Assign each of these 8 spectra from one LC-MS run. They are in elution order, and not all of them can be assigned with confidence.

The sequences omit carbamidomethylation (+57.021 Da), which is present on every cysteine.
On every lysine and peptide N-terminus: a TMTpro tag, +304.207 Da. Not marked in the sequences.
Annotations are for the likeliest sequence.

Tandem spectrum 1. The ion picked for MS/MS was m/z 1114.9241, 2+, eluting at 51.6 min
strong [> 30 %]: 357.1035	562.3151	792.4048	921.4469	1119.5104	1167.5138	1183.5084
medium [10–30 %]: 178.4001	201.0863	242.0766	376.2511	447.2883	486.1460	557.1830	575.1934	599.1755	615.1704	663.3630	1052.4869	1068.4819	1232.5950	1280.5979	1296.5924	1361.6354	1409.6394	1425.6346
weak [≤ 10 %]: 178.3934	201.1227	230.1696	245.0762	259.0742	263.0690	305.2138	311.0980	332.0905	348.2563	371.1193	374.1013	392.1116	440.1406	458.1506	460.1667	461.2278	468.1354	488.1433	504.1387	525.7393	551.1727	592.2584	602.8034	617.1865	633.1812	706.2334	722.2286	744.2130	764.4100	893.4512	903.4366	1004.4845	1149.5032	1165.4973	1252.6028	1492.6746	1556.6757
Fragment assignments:
ion	m/z
b(6)	921.4469
b(8)	1183.5084
b(5)	792.4048
b(3)	562.3151
b(8)-CH4SO	1119.5104
b(1)	376.2511
b(4)	663.3630
b(9)	1296.5924
y(6)-H3PO4	575.1934
b(10)	1425.6346
b(2)	447.2883
b(10)-CH4SO	1361.6354
b(9)-CH4SO	1232.5950
y(2)-H2O	201.0863
b(7)	1068.4819
int M(ox)D	263.0690
a(5)	764.4100
y(7)-H3PO4	706.2334
a(6)	893.4512
int EM(ox)D	392.1116
tag ion	305.2138
b(11)	1556.6757
b(8)-H2O	1165.4973
b(11)-CH4SO	1492.6746
y(5)-H3PO4	460.1667
b(7)-CH4SO	1004.4845
int EM(ox)D-H2O	374.1013
int DE	245.0762
a(1)	348.2563
b(6)-H2O	903.4366
Potential peptides: {"AADTEEM(ox)DIEMDS(ph)GDEA": "medium, 80%", "AADTEEMDIEM(ox)DS(ph)GDEA": "very low, 15%"}
Too few site-determining ions to place the modification firmly.
Protein's organism: Homo sapiens

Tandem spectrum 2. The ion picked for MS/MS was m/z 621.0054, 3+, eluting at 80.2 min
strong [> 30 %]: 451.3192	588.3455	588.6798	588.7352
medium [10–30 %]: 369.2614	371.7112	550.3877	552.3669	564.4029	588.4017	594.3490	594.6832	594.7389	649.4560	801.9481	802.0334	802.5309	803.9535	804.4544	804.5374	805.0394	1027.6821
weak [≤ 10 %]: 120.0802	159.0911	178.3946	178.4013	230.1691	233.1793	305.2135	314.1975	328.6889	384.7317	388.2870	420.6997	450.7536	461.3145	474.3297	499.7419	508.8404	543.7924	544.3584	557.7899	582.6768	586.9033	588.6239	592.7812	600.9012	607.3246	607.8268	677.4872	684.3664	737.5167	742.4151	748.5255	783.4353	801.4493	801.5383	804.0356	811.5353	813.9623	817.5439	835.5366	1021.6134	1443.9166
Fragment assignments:
ion	m/z
precursor-H3PO4³⁺ 13C	588.6798
y(1)	451.3192
precursor-H3PO4³⁺	588.3455
b(4)-H3PO4²⁺	371.7112
y(2)	550.3877
y(3)	649.4560
b(4)²⁺	420.6997
b(3)-H3PO4²⁺	314.1975
tag ion	305.2135
imm. W	159.0911
y(5)	1021.6134
y(4)	835.5366
b(6)-H3PO4²⁺	557.7899
b(1)	461.3145
b(7)-H3PO4²⁺ 13C	607.8268
b(4)-H3PO4	742.4151
b(7)-H3PO4²⁺	607.3246
Potential peptides: {"RPS(ph)DWWVVK": "high, 99%"}
Elemental formula: C72[13C]14H132N17[15N]4O22P; Monoisotopic mass: 1859.9945 Da; Explained intensity: 37%; Protein's organism: Homo sapiens

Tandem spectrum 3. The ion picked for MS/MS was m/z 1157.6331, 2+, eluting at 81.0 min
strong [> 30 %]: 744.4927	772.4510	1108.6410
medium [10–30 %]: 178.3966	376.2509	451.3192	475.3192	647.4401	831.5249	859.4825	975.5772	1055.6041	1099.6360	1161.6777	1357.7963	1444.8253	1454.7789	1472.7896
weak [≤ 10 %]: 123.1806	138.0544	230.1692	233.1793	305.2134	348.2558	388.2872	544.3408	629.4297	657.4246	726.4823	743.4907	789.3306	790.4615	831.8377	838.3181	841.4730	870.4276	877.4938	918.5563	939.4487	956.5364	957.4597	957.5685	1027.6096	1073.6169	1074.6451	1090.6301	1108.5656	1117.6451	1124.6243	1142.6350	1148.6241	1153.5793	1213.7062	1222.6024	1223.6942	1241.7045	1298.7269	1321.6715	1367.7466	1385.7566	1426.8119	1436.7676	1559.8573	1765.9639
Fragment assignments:
ion	m/z
y(4)	744.4927
precursor-H3PO4²⁺	1108.6410
b(5)-H3PO4	772.4510
y(7)	975.5772
y(1)	451.3192
b(6)-H3PO4	859.4825
b(1)	376.2509
y(9)	1161.6777
b(13)-H3PO4	1472.7896
y(3)	647.4401
b(8)-H3PO4	1055.6041
y(5)	831.5249
b(2)	475.3192
y(12)	1444.8253
y(11)	1357.7963
b(10)-H3PO4	1241.7045
b(3)-H3PO4	544.3408
b(9)-H3PO4	1142.6350
b(4)-H3PO4	657.4246
y(8)	1074.6451
y(6)	918.5563
b(5)	870.4276
b(12)-H3PO4	1385.7566
tag ion	305.2134
b(6)-H2O	939.4487
b(8)	1153.5793
b(11)-H3PO4	1298.7269
a(1)	348.2558
b(6)	957.4597
y(13)	1559.8573
precursor-H2O²⁺	1148.6241
y(7)-H2O	957.5685
b(7)-H3PO4	956.5364
b(10)-H2O	1321.6715
y(12)-H2O	1426.8119
b(9)-H2O	1222.6024
y(3)-H2O	629.4297
b(16)-H3PO4	1765.9639
y(4)-H2O	726.4823
Potential peptides: {"AVS(ph)LDSPVSVGSSPPVK": "high, 99%"}
Elemental formula: C87[13C]14H171N20[15N]4O34P; Monoisotopic mass: 2313.2478 Da; Explained intensity: 81%; Protein's organism: Homo sapiens

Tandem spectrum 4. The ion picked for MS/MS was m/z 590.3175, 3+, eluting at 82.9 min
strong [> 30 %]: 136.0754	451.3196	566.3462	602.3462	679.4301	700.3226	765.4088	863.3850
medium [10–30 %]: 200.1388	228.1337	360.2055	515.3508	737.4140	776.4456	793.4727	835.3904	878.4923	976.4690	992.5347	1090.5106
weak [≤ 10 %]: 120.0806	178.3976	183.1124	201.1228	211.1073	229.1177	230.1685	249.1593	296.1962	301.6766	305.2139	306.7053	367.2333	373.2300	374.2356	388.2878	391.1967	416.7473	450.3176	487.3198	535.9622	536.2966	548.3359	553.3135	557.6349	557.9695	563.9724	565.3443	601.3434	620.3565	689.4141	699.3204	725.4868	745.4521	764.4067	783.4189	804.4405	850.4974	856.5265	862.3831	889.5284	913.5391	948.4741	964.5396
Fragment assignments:
ion	m/z
y(2)	566.3462
b(4)	863.3850
y(1)	451.3196
b(4)-H3PO4	765.4088
b(3)-H3PO4	602.3462
b(3)	700.3226
imm. Y	136.0754
y(3)	679.4301
y(4)	793.4727
b(6)-H3PO4	992.5347
y(4)-NH3	776.4456
b(5)-H3PO4	878.4923
int LN	228.1337
int LN-CO	200.1388
a(4)	835.3904
b(6)	1090.5106
b(5)	976.4690
b(2)-H3PO4	487.3198
tag ion	305.2139
y(5)-NH3	889.5284
y(2)-H2O	548.3359
a(5)	948.4741
int LD	229.1177
int LD-CO	201.1228
int YLN	391.1967
Potential peptides: {"S(ph)LDYLNLDK": "high, 99%"}
Elemental formula: C64[13C]14H128N13[15N]4O26P; Monoisotopic mass: 1767.9305 Da; Explained intensity: 78%; Protein's organism: Homo sapiens

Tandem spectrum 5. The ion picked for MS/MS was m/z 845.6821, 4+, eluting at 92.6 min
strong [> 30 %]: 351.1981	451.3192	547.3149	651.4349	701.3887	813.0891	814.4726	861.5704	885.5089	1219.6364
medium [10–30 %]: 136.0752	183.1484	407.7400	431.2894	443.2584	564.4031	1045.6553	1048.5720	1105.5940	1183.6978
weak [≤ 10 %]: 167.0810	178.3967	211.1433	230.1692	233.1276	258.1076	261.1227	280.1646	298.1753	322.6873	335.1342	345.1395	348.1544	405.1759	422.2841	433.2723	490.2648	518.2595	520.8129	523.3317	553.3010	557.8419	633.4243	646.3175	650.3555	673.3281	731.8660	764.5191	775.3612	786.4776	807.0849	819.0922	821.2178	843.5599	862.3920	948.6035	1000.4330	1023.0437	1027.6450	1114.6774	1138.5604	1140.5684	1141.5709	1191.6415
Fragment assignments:
ion	m/z
y(1)	451.3192
y(3)	651.4349
b(6)	885.5089
b(4)	701.3887
b(2)	547.3149
y(5)	861.5704
b(9)	1219.6364
b(5)	814.4726
y(5)²⁺	431.2894
y(2)	564.4031
b(7)	1048.5720
imm. Y	136.0752
int PL-CO	183.1484
y(7)	1045.6553
b(8)	1105.5940
y(5)-H2O²⁺	422.2841
b(1)	433.2723
y(4)	764.5191
int PL	211.1433
a(5)	786.4776
y(5)-H2O	843.5599
int PY-CO	233.1276
int SPL	298.1753
int YGN	335.1342
int SPL-H2O	280.1646
y(8)-H3PO4²⁺	557.8419
y(8)-H3PO4	1114.6774
y(7)-H2O	1027.6450
int PYSGI	518.2595
int PY	261.1227
int PYS	348.1544
y(3)-H2O	633.4243
int PYSGIQ	646.3175
y(7)²⁺	523.3317
int QE	258.1076
int QES	345.1395
y(6)	948.6035
a(9)	1191.6415
int PYSG	405.1759
Potential peptides: {"QNPGLAYGNPYSGIQESSS(ph)PSPLSIK": "fairly high, 95%"}
Elemental formula: C134[13C]14H234N33[15N]4O50P; Monoisotopic mass: 3378.6994 Da; Explained intensity: 66%; Protein's organism: Homo sapiens

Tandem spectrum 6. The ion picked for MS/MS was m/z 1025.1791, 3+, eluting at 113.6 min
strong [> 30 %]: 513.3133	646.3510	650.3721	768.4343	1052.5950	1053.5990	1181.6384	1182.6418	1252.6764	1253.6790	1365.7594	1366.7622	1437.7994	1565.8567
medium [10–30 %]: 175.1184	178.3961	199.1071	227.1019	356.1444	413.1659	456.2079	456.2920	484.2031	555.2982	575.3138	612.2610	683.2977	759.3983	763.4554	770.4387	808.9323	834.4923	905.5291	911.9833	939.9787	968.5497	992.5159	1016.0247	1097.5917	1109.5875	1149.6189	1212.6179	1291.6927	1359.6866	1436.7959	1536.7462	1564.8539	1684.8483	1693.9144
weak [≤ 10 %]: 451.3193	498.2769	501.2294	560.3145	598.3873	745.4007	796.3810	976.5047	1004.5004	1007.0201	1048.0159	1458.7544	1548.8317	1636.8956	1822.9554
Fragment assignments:
ion	m/z
y(7)	768.4343
b(9)-H3PO4²⁺	646.3510
b(7)²⁺	555.2982
b(11)-H3PO4²⁺	759.3983
y(12)	1359.6866
precursor-H3PO4³⁺	992.5159
y(10)	1097.5917
y(11)	1212.6179
y(15)	1684.8483
y(9)	968.5497
b(14)-H3PO4²⁺	939.9787
b(12)-H3PO4²⁺	808.9323
b(9)-H3PO4	1291.6927
y(1)	175.1184
b(7)	1109.5875
y(13)	1458.7544
b(15)-H3PO4²⁺	1004.5004
b(16)-H3PO4²⁺	1048.0159
Potential peptides: {"RVTFGEDLS(ph)PEVFDESLPANTPLR": "fairly high, 90%"}
Elemental formula: C127[13C]7H211N32[15N]2O46P; Monoisotopic mass: 3072.5130 Da; Explained intensity: 23%; Protein's organism: Homo sapiens

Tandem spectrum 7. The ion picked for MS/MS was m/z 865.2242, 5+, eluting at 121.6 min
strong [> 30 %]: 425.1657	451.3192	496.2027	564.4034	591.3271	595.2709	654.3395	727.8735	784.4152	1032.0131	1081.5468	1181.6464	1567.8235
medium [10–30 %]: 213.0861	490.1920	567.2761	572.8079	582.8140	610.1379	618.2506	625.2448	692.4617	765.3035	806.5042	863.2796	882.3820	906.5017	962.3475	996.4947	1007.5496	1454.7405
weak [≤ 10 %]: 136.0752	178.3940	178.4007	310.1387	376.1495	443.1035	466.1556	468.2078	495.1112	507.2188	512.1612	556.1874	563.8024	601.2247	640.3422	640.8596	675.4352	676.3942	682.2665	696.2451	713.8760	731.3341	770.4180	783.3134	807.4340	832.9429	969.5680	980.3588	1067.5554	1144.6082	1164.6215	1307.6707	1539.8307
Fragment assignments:
ion	m/z
y(1)	451.3192
b(11)²⁺	784.4152
y(2)	564.4034
b(11)	1567.8235
b(10)²⁺	727.8735
y(7)²⁺	591.3271
int PPDDAV	595.2709
y(7)	1181.6464
int PPDDA	496.2027
b(9)²⁺	654.3395
b(16)²⁺	1032.0131
int PPDD	425.1657
b(17)²⁺	1081.5468
int PDYNQ	618.2506
b(7)	1007.5496
y(7)-NH3²⁺	582.8140
b(8)²⁺	572.8079
int PD	213.0861
b(10)	1454.7405
y(3)	692.4617
y(4)	806.5042
int PDYN	490.1920
b(6)	906.5017
b(15)²⁺	996.4947
int PS(ph)DDD	610.1379
int PDY	376.1495
b(8)	1144.6082
b(5)	807.4340
b(9)	1307.6707
y(7)-NH3	1164.6215
imm. Y	136.0752
y(5)	969.5680
y(8)²⁺	640.8596
y(3)-NH3	675.4352
b(8)-H2O²⁺	563.8024
int PDYNQL	731.3341
int PPD	310.1387
b(12)²⁺	832.9429
int PS(ph)DD	495.1112
a(11)	1539.8307
b(4)	676.3942
Potential peptides: {"GTNVMVTHYFLPPDDAVPS(ph)DDDLGTVPDYNQLK": "medium, 80%", "GTNVMVTHYFLPPDDAVPSDDDLGT(ph)VPDYNQLK": "very low, 20%"}
Too few site-determining ions to place the modification firmly.
Protein's organism: Homo sapiens

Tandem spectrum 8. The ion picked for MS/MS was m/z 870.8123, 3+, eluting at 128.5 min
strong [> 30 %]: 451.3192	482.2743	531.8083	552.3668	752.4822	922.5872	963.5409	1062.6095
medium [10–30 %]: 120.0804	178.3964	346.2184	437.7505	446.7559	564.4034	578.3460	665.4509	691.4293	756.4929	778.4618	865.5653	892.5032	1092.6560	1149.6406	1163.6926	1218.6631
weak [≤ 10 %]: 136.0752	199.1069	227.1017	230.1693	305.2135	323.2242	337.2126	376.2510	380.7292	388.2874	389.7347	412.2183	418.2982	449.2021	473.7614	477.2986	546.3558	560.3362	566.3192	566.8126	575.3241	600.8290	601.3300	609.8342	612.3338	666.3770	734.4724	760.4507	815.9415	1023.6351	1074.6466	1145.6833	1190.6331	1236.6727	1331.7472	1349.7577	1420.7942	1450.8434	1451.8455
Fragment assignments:
ion	m/z
y(1)	451.3192
y(2)	552.3668
y(4)	752.4822
b(8)	1062.6095
b(7)	963.5409
y(6)	922.5872
y(9)-H3PO4	1163.6926
y(3)	665.4509
b(4)	691.4293
b(6)	892.5032
b(9)	1149.6406
b(3)	578.3460
b(10)-H2O	1218.6631
b(5)	778.4618
y(8)-H3PO4	1092.6560
y(5)	865.5653
b(11)-H2O	1331.7472
b(11)	1349.7577
b(5)-H2O	760.4507
tag ion	305.2135
b(10)	1236.6727
b(2)	477.2986
b(12)	1420.7942
b(1)	376.2510
y(7)	1023.6351
y(4)-H2O	734.4724
y(12)-H3PO4 13C	1451.8455
y(12)-H3PO4	1450.8434
b(3)-H2O	560.3362
y(8)	1190.6331
Potential peptides: {"ATTLSNAVSSLAS(ph)TGLSLTK": "fairly high, 95%"}
Elemental formula: C97[13C]14H195N24[15N]4O40P; Monoisotopic mass: 2609.4174 Da; Explained intensity: 60%; Protein's organism: Homo sapiens

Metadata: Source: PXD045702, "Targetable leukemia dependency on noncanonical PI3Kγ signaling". The sample is from Homo sapiens. Sample details: extract: phosphopeptide enrichment (Fe-NTA). The proteins were cleaved with trypsin. How were the spectra acquired? On Orbitrap Fusion Lumos, using HCD.